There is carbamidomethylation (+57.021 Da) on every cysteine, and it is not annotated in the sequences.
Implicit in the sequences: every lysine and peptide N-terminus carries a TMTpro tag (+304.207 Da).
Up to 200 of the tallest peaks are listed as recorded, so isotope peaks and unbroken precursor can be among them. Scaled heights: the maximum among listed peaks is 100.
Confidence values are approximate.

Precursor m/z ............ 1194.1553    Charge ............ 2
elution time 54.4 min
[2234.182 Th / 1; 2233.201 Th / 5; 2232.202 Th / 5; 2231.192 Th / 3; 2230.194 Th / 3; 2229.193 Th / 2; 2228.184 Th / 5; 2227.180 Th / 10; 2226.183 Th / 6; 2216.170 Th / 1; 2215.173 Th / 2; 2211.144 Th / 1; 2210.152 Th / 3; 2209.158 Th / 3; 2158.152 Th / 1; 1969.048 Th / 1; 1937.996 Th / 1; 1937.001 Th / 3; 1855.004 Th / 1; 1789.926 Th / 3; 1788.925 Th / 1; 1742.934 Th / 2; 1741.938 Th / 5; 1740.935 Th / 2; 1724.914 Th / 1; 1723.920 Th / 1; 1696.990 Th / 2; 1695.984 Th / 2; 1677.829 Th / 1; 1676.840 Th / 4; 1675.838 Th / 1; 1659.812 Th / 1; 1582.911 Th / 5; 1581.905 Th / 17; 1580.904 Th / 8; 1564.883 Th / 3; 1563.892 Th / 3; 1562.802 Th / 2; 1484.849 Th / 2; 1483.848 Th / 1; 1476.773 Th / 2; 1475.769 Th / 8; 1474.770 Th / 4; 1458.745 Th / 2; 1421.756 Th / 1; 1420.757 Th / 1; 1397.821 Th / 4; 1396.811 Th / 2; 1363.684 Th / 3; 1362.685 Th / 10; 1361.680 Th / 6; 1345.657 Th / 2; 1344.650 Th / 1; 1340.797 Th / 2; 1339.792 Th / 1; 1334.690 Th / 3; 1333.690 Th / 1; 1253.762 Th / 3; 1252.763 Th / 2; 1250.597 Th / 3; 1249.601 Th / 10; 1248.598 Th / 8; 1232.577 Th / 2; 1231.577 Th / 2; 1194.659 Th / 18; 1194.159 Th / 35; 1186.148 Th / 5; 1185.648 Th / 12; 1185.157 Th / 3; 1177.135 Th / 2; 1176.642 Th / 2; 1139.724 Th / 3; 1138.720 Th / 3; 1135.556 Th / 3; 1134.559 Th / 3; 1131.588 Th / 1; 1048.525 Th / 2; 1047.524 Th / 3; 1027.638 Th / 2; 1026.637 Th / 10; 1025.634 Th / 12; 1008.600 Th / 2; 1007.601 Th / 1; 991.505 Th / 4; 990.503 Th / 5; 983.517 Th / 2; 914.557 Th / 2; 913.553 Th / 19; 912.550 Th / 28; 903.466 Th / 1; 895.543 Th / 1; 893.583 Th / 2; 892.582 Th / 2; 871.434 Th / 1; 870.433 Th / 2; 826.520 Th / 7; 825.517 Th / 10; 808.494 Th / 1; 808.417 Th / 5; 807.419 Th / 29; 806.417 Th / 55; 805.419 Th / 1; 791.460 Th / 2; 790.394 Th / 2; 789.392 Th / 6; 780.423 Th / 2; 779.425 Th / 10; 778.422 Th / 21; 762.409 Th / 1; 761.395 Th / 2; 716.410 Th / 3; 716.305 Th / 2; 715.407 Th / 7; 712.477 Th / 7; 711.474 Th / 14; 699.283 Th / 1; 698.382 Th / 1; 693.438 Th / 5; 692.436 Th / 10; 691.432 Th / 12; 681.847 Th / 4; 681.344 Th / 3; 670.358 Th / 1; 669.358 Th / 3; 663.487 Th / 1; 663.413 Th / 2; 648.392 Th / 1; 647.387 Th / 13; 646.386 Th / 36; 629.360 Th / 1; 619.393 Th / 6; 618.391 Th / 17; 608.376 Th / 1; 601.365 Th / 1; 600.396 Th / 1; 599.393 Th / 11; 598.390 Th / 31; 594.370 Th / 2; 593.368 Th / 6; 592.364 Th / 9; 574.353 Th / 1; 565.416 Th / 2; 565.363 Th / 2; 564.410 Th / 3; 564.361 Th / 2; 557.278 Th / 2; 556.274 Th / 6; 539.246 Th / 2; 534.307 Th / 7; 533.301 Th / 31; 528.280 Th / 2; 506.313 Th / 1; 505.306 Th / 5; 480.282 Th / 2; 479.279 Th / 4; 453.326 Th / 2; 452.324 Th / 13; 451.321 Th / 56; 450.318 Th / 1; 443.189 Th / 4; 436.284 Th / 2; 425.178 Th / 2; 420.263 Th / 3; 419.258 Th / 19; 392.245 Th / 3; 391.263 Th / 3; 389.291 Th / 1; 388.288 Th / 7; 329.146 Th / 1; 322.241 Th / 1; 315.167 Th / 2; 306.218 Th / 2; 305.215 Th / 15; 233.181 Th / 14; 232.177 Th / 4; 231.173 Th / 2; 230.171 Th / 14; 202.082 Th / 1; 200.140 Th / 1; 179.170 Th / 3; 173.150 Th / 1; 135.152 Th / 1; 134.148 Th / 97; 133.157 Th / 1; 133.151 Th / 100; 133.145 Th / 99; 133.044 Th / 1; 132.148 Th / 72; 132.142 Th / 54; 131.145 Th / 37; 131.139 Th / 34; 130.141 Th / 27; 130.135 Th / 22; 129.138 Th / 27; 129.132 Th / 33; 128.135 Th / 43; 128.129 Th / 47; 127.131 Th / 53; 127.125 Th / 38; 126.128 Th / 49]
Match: NNLCPSGSN[+0.9840]IISNLFK
ID confidence: 95%
Modified residues: deamidation on N9 | Chemical formula: C92[13C]14H173N23[15N]4O32S | Share of listed intensity explained: 85% | Stretches of unproven order: none
Peak assignments: 126.128 [reporter], 127.125 [reporter], 127.131 [reporter], 128.129 [reporter], 128.135 [reporter], 129.132 [reporter], 129.138 [reporter], 130.135 [reporter], 130.141 [reporter], 131.139 [reporter], 131.145 [reporter], 132.142 [reporter], 132.148 [reporter], 133.044 [imm(C(cam))], 133.145 [reporter], 133.151 [reporter], 133.157 [reporter], 134.148 [reporter], 135.152 [reporter], 202.082 [internal SN], 305.215 [intact tag], 306.218 [intact tag 13C], 315.167 [internal ISN], 329.146 [internal PSGS], 391.263 [a1], 419.258 [b1], 420.263 [b1 13C], 451.321 [y1], 452.324 [y1 13C], 453.326 [y1 13C2], 505.306 [a2], 506.313 [a2 13C], 533.301 [b2], 534.307 [b2 13C], 598.390 [y2], 599.393 [y2 13C], 600.396 [y2 13C2], 618.391 [a3], 619.393 [a3 13C], 629.360 [b3-NH3], 646.386 [b3], 647.387 [b3 13C], 648.392 [b3 13C2], 711.474 [y3], 712.477 [y3 13C], 778.422 [a4], 779.425 [a4 13C], 780.423 [a4 13C2], 789.392 [b4-NH3], 790.394 [b4-NH3 13C], 791.460 [y12 2+], 806.417 [b4], 807.419 [b4 13C], 808.417 [b4 13C2], 808.494 [y4-NH3], 825.517 [y4], 826.520 [y4 13C], 903.466 [b5], 912.550 [y5], 913.553 [y5 13C], 914.557 [y5 13C2], 990.503 [b6], 991.505 [b6 13C], 1008.600 [y6-NH3], 1025.634 [y6], 1026.637 [y6 13C], 1027.638 [y6 13C2], 1047.524 [b7], 1048.525 [b7 13C], 1134.559 [b8], 1135.556 [b8 13C], 1138.720 [y7], 1139.724 [y7 13C], 1185.157 [precursor-H2O 2+], 1185.648 [precursor-NH3 2+], 1186.148 [precursor-NH3 2+ 13C], 1194.159 [precursor 2+], 1194.659 [precursor 2+ 13C], 1231.577 [b9-H2O], 1232.577 [b9-H2O 13C], 1249.601 [b9], 1250.597 [b9 13C], 1253.762 [y8], 1340.797 [y9], 1344.650 [b10-H2O], 1345.657 [b10-NH3], 1362.685 [b10], 1363.684 [b10 13C], 1397.821 [y10], 1458.745 [b11-NH3], 1475.769 [b11], 1476.773 [b11 13C], 1484.849 [y11], 1562.802 [b12], 1563.892 [y12-H2O], 1564.883 [y12-H2O 13C], 1581.905 [y12], 1582.911 [y12 13C], 1659.812 [b13-NH3], 1676.840 [b13], 1677.829 [b13 13C], 1723.920 [y13-H2O], 1724.914 [y13-NH3], 1741.938 [y13], 1742.934 [y13 13C], 1789.926 [b14], 1855.004 [y14], 1937.001 [b15], 1937.996 [b15 13C], 1969.048 [y15]

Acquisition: Taxonomy: Homo sapiens. The sample: material: cells; health: childhood B cell precursor acute lymphoblastic leukemia; extract: soluble protein after heat treatment; fraction: 56. The protein sample was treated with trypsin for digestion. Tandem mass spectra were obtained on Q Exactive HF by means of HCD fragmentation.